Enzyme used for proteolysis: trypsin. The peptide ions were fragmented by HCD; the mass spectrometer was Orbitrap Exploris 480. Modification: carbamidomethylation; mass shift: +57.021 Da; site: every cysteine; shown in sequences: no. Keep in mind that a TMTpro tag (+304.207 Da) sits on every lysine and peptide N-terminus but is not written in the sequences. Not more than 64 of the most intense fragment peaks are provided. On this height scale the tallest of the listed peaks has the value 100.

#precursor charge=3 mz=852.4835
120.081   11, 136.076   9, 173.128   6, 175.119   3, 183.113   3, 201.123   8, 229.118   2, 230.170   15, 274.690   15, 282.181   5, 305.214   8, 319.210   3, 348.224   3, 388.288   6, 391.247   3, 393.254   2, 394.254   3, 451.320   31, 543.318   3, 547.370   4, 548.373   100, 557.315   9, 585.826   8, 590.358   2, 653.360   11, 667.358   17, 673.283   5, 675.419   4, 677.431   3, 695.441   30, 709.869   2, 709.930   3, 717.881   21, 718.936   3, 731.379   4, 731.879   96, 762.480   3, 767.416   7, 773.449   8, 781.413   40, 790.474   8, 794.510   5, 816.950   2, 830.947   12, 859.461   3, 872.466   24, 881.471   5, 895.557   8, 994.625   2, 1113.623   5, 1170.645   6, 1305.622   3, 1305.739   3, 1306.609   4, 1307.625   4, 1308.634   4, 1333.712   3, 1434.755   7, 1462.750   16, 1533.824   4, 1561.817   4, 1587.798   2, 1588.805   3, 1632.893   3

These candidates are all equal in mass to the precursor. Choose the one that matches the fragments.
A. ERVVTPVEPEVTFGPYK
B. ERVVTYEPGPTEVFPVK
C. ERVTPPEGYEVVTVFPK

C; ERVTPPEGYEVVTVFPK.

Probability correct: 99%
Fragment assignments: y1 = 451.320, y2 = 548.373, y2^2 = 274.690, y3 = 695.441, y3^2 = 348.224, y4 = 794.510, y5 = 895.557, y6 = 994.625, b2 = 590.358, b4 = 790.474, b7 = 1113.623, b7^2 = 557.315, b8 = 1170.645, b8^2 = 585.826, b9 = 1333.712, b9^2 = 667.358, b10 = 1462.750, b10^2 = 731.879, b11 = 1561.817, b11^2 = 781.413, b12^2 = 830.947, b13^2 = 881.471, y3-H2O = 677.431, b4-NH3 = 773.449, b13-H2O^2 = 872.466, a4 = 762.480, a10 = 1434.755, a11 = 1533.824, int(VT-CO) = 173.128, int(VT-H2O) = 183.113, int(VT) = 201.123, int(EV) = 229.118, int(PPEGYE) = 673.283, imm. F = 120.081, imm. Y = 136.076, tag ion = 305.214